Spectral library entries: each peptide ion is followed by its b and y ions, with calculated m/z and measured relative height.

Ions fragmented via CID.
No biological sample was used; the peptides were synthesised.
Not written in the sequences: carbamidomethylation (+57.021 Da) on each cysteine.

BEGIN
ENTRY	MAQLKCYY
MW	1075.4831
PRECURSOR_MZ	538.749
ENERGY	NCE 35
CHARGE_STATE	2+
m_z=182.081 int=49 id=y1; m_z=203.085 int=11 id=b2; m_z=286.665 int=1 id=b5^2+;
m_z=317.139 int=1 id=y4^2+; m_z=331.143 int=22 id=b3; m_z=345.145 int=13 id=y2;
m_z=366.680 int=5 id=b6^2+; m_z=437.710 int=35 id=y6^2+; m_z=444.228 int=19 id=b4;
m_z=448.212 int=89 id=b7^2+; m_z=473.229 int=5 id=y7^2+; m_z=505.175 int=11 id=y3;
m_z=572.323 int=7 id=b5; m_z=633.270 int=33 id=y4; m_z=732.353 int=20 id=b6;
m_z=746.354 int=33 id=y5; m_z=874.413 int=25 id=y6; m_z=895.416 int=100 id=b7;
m_z=945.450 int=11 id=y7
END

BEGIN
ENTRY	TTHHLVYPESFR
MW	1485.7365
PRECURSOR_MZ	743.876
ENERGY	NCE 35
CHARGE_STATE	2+
m_z=322.187 int=6 id=y2; m_z=340.162 int=10 id=b3; m_z=409.219 int=9 id=y3;
m_z=449.227 int=11 id=y7^2+; m_z=477.220 int=19 id=b4; m_z=538.262 int=1 id=y4;
m_z=574.298 int=22 id=y9^2+; m_z=590.305 int=40 id=b5; m_z=635.315 int=50 id=y5;
m_z=642.828 int=83 id=y10^2+; m_z=689.373 int=48 id=b6; m_z=693.352 int=6 id=y11^2+;
m_z=798.378 int=85 id=y6; m_z=852.436 int=29 id=b7; m_z=897.446 int=100 id=y7;
m_z=1010.531 int=83 id=y8; m_z=1078.532 int=6 id=b9; m_z=1147.589 int=63 id=y9;
m_z=1284.648 int=2 id=y10; m_z=1312.632 int=1 id=b11
END

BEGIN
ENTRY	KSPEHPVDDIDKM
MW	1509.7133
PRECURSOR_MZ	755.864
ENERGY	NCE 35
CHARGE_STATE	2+
m_z=278.153 int=10 id=y2; m_z=313.187 int=3 id=b3; m_z=338.674 int=3 id=b6^2+;
m_z=388.208 int=3 id=b7^2+; m_z=393.180 int=8 id=y3; m_z=418.197 int=3 id=y7^2+;
m_z=442.230 int=10 id=b4; m_z=445.722 int=2 id=b8^2+; m_z=466.723 int=2 id=y8^2+;
m_z=503.235 int=3 id=b9^2+; m_z=506.264 int=13 id=y4; m_z=535.253 int=8 id=y9^2+;
m_z=559.777 int=12 id=b10^2+; m_z=579.289 int=47 id=b5; m_z=599.774 int=5 id=y10^2+;
m_z=617.291 int=28 id=b11^2+; m_z=621.291 int=32 id=y5; m_z=648.300 int=57 id=y11^2+;
m_z=681.338 int=100 id=b12^2+; m_z=691.816 int=67 id=y12^2+; m_z=736.318 int=18 id=y6;
m_z=775.410 int=10 id=b7; m_z=835.387 int=5 id=y7; m_z=890.437 int=30 id=b8;
m_z=932.439 int=53 id=y8; m_z=1005.464 int=27 id=b9; m_z=1069.498 int=32 id=y9;
m_z=1118.548 int=22 id=b10; m_z=1198.541 int=3 id=y10; m_z=1233.575 int=35 id=b11;
m_z=1295.594 int=22 id=y11; m_z=1382.626 int=7 id=y12
END

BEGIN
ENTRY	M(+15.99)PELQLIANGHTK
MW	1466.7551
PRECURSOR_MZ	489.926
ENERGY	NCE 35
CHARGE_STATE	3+
m_z=147.113 int=1 id=y1; m_z=245.095 int=4 id=b2; m_z=248.160 int=8 id=y2;
m_z=278.646 int=3 id=y5^2+; m_z=314.164 int=14 id=y6^2+; m_z=370.706 int=22 id=y7^2+;
m_z=374.138 int=5 id=b3; m_z=385.219 int=4 id=y3; m_z=427.248 int=27 id=y8^2+;
m_z=442.241 int=11 id=y4; m_z=547.819 int=9 id=y10^2+; m_z=556.284 int=33 id=y5;
m_z=610.808 int=19 id=b11^2+; m_z=612.341 int=19 id=y11^2+; m_z=615.281 int=32 id=b5;
m_z=627.321 int=100 id=y6; m_z=660.867 int=53 id=y12^2+; m_z=728.365 int=70 id=b6;
m_z=740.405 int=16 id=y7; m_z=841.449 int=8 id=b7; m_z=853.489 int=4 id=y8;
m_z=912.486 int=2 id=b8
END

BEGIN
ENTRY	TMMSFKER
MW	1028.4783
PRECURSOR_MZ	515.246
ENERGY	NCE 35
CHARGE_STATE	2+
m_z=175.119 int=6 id=y1; m_z=233.095 int=23 id=b2; m_z=304.162 int=7 id=y2;
m_z=333.682 int=2 id=y5^2+; m_z=364.136 int=3 id=b3; m_z=399.202 int=79 id=y6^2+;
m_z=432.257 int=10 id=y3; m_z=451.168 int=3 id=b4; m_z=464.723 int=22 id=y7^2+;
m_z=579.325 int=15 id=y4; m_z=666.357 int=57 id=y5; m_z=797.397 int=100 id=y6;
m_z=855.374 int=7 id=b7; m_z=928.438 int=1 id=y7
END

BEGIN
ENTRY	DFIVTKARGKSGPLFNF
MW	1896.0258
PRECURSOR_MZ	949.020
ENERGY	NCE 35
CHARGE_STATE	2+
m_z=376.187 int=17 id=b3; m_z=427.198 int=5 id=y3; m_z=455.245 int=1 id=y8^2+;
m_z=475.255 int=7 id=b4; m_z=494.782 int=1 id=b9^2+; m_z=540.282 int=4 id=y4;
m_z=558.830 int=3 id=b10^2+; m_z=576.303 int=6 id=b5; m_z=630.857 int=2 id=b12^2+;
m_z=637.334 int=12 id=y5; m_z=661.372 int=4 id=y12^2+; m_z=679.383 int=12 id=b13^2+;
m_z=694.356 int=14 id=y6; m_z=704.398 int=3 id=b6; m_z=711.896 int=12 id=y13^2+;
m_z=735.925 int=29 id=b14^2+; m_z=761.430 int=22 id=y14^2+; m_z=775.435 int=6 id=b7;
m_z=781.388 int=10 id=y7; m_z=809.459 int=93 id=b15^2+; m_z=817.972 int=14 id=y15^2+;
m_z=866.481 int=100 id=b16^2+; m_z=891.507 int=69 id=y16^2+; m_z=909.483 int=8 id=y8;
m_z=931.536 int=65 id=b8; m_z=966.504 int=12 id=y9; m_z=988.557 int=5 id=b9;
m_z=1116.652 int=67 id=b10; m_z=1122.605 int=16 id=y10; m_z=1193.643 int=37 id=y11;
m_z=1203.684 int=14 id=b11; m_z=1260.706 int=17 id=b12; m_z=1321.738 int=16 id=y12;
m_z=1357.759 int=3 id=b13; m_z=1422.785 int=21 id=y13; m_z=1470.843 int=6 id=b14;
m_z=1521.854 int=8 id=y14; m_z=1617.911 int=2 id=b15
END

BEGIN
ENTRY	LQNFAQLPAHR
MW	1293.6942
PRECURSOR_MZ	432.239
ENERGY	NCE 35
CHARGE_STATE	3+
m_z=175.119 int=2 id=y1; m_z=240.638 int=16 id=y4^2+; m_z=242.150 int=13 id=b2;
m_z=297.180 int=3 id=y5^2+; m_z=312.178 int=2 id=y2; m_z=356.193 int=1 id=b3;
m_z=383.215 int=3 id=y3; m_z=396.727 int=10 id=y7^2+; m_z=470.262 int=8 id=y8^2+;
m_z=480.268 int=41 id=y4; m_z=503.261 int=2 id=b4; m_z=527.283 int=100 id=y9^2+;
m_z=574.298 int=5 id=b5; m_z=591.312 int=6 id=y10^2+; m_z=593.352 int=5 id=y5;
m_z=702.357 int=15 id=b6; m_z=721.410 int=2 id=y6; m_z=792.448 int=2 id=y7;
m_z=815.441 int=2 id=b7
END

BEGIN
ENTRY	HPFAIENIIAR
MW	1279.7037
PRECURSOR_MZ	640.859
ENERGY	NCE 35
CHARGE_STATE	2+
m_z=235.119 int=46 id=b2; m_z=359.240 int=1 id=y3; m_z=382.187 int=2 id=b3;
m_z=453.224 int=1 id=b4; m_z=518.285 int=2 id=b9^2+; m_z=566.309 int=2 id=b5;
m_z=572.330 int=80 id=y10^2+; m_z=586.367 int=4 id=y5; m_z=715.410 int=9 id=y6;
m_z=828.494 int=8 id=y7; m_z=899.531 int=28 id=y8; m_z=922.478 int=2 id=b8;
m_z=1035.562 int=2 id=b9; m_z=1046.599 int=100 id=y9; m_z=1106.599 int=1 id=b10;
m_z=1143.652 int=9 id=y10
END

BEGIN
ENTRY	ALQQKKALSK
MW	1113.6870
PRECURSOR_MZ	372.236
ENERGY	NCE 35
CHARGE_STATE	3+
m_z=147.113 int=17 id=y1; m_z=185.128 int=45 id=b2; m_z=234.145 int=10 id=y2;
m_z=273.684 int=10 id=y5^2+; m_z=285.174 int=3 id=b5^2+; m_z=313.187 int=7 id=b3;
m_z=337.732 int=10 id=y6^2+; m_z=347.229 int=17 id=y3; m_z=349.221 int=76 id=b6^2+;
m_z=384.740 int=14 id=b7^2+; m_z=401.761 int=14 id=y7^2+; m_z=418.266 int=34 id=y4;
m_z=441.246 int=10 id=b4; m_z=465.790 int=100 id=y8^2+; m_z=484.798 int=34 id=b9^2+;
m_z=522.332 int=76 id=y9^2+; m_z=546.361 int=7 id=y5
END

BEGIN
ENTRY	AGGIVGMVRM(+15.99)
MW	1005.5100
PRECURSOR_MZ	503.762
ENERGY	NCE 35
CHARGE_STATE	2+
m_z=166.053 int=3 id=y1; m_z=186.087 int=2 id=b3; m_z=299.171 int=23 id=b4;
m_z=322.154 int=10 id=y2; m_z=354.680 int=3 id=y6^2+; m_z=398.240 int=35 id=b5;
m_z=411.222 int=3 id=y7^2+; m_z=421.223 int=18 id=y3; m_z=439.733 int=4 id=y8^2+;
m_z=455.261 int=7 id=b6; m_z=468.244 int=4 id=y9^2+; m_z=552.263 int=13 id=y4;
m_z=586.302 int=8 id=b7; m_z=609.285 int=100 id=y5; m_z=685.370 int=8 id=b8;
m_z=708.353 int=74 id=y6; m_z=821.437 int=1 id=y7; m_z=841.471 int=15 id=b9;
m_z=878.459 int=1 id=y8
END